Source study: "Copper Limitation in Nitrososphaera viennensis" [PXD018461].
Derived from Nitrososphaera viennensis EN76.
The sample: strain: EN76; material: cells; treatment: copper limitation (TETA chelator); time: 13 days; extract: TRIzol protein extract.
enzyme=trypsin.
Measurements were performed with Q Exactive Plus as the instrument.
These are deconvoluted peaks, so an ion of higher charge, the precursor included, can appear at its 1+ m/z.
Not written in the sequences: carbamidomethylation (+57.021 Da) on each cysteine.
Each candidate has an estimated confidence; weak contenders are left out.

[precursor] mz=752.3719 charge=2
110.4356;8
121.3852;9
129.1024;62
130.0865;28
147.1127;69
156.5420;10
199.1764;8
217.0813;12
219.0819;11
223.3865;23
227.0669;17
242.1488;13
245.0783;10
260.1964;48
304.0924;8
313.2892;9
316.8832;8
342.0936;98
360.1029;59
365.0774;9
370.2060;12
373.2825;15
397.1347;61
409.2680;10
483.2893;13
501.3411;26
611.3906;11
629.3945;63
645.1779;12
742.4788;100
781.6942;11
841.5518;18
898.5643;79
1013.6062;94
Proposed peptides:
1. EDDMDGVIQQILK [99%]
Error: +0.4 ppm; Backbone bonds with an ion: 11 of 12; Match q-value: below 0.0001; Source protein: Uncharacterized protein (NVIE_004790, A0A060HH45); Location: 67-79; Taxon: Nitrososphaera viennensis; Observed mass: 1502.729 Da; Order not shown by the fragments: E1-D2
Ion assignments: y1-18 at 129.1024, y1-17 at 130.0865, y1 at 147.1127, a2 at 217.0813, b2-18 at 227.0669, internal-IQ at 242.1488, b2 at 245.0783, y2 at 260.1964, b3-18 at 342.0936, b3 at 360.1029, internal-IQQ at 370.2060, y3 at 373.2825, internal-IQQI at 483.2893, y4 at 501.3411, y5 at 629.3945, b6-18 at 645.1779, y6 at 742.4788, y7 at 841.5518, y8 at 898.5643, y9 at 1013.6062